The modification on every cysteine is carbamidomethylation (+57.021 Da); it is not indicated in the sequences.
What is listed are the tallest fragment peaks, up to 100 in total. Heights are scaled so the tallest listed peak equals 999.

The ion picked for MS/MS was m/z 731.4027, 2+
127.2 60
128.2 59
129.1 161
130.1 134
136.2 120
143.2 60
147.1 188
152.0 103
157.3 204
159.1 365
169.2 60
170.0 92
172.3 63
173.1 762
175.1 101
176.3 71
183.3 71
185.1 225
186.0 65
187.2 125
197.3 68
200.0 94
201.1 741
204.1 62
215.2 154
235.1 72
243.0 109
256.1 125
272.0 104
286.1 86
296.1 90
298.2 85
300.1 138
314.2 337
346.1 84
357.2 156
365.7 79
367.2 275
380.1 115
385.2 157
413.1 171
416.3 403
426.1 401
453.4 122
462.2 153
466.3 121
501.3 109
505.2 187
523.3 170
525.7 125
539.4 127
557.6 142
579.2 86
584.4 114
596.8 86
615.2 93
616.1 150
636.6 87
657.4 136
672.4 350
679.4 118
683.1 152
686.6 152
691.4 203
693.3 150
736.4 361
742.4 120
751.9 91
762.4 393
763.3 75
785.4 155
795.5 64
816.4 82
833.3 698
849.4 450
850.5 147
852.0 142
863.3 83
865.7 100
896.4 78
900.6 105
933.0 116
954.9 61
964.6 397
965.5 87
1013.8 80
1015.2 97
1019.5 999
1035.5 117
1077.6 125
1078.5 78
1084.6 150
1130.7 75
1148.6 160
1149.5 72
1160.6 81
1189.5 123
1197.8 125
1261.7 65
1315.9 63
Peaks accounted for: 147.1 y1+ +K | 346.1 y4+ +AGA | 679.4 y7+ +SM(ox)V | 736.4 y8+ +G | 849.4 y9+ +L | 964.6 y10+ +D | 1077.6 y11+ +L | 539.4 y11++ | 1148.6 y12+ +A | 1261.7 y13+ +I | 201.1 b2+ +TV | 314.2 b3+ +I | 385.2 b4+ +A | 1315.9 b14+ | 129.1 y1-H2O+ | 200.0 y2-H2O+ | 416.3 y9-H2O++ | 1130.7 y12-H2O+ | 183.3 b2-H2O+ | 296.1 b3-H2O+ | 367.2 b4-H2O+ | 173.1 a2+ | 286.1 a3+ | 357.2 a4+ | 850.5 y9+ iso1 | 965.5 y10+ iso1 | 1078.5 y11+ iso1 | 1149.5 y12+ iso1
Possible peptides:
#1 TVIALDLGSM(ox)VAGAK	0.99
Mods: oxidation on M10; Chemical formula: C63H112N16O21S; Theoretical neutral mass: 1460.7909 Da; Mass error: -0.0 ppm; Explained intensity: 36%; Bonds covered: 9 of 14; Protein match: Chaperone protein ClpB (clpB, I7G296); Residues: 236-250; Residues the ladder does not order: T1-V2, S9-V11, A12-A14

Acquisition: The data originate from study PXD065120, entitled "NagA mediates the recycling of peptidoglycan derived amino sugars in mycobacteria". Organism of origin: Mycolicibacterium smegmatis. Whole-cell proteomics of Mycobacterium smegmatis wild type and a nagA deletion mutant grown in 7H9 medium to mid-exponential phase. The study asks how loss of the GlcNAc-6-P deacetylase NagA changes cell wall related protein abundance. Cleaved with trypsin. The mass spectrometer was Orbitrap Fusion. Fragment tolerance: 0.5 m/z.